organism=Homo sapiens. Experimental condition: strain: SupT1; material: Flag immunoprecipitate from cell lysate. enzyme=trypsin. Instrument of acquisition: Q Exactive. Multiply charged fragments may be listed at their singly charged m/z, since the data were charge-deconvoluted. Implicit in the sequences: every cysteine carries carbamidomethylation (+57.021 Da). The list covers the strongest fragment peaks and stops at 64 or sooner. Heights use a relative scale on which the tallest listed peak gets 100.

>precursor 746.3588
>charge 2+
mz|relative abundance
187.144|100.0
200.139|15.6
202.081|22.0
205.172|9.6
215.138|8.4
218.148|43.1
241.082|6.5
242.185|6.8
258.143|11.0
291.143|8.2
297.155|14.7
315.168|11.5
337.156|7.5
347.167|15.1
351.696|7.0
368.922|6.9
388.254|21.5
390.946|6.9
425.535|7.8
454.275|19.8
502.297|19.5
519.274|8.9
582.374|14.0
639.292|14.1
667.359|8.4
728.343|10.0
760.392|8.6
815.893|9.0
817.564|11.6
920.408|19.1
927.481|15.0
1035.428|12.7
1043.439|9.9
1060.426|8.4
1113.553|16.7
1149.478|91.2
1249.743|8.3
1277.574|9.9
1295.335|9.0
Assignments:
218.15	y2 +AK
388.25	y4 +GL
502.30	y5 +N
920.41	y8 +CEE
1035.43	y9 +D
1149.48	y10 +N
1277.57	y11 +K
639.29	y11++
215.14	b2 +TL
200.14	y2-H2O
187.14	a2
242.19	int LK
Candidates, best first:
#1 TLKNDCEENGLAK, probability 0.99
Modifications: only the fixed ones
Calculated monoisotopic mass: 1490.7035 Da
Cleavages seen: 7 of 12
Protein's organism: Homo sapiens